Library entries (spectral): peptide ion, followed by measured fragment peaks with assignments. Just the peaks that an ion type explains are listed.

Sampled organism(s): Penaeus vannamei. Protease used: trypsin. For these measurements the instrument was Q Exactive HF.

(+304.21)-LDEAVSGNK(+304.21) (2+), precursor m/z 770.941
[390.299, 14] a1
[418.293, 65] b1
[451.315, 75] y1
[533.321, 100] b2
[622.384, 21] y3
[662.364, 45] b3
[709.418, 45] y4
[733.401, 60] b4
[808.484, 16] y5
[832.472, 41] b5
[1008.573, 19] y7
[1090.578, 16] b8
[1123.594, 22] y8
Certainty: 99%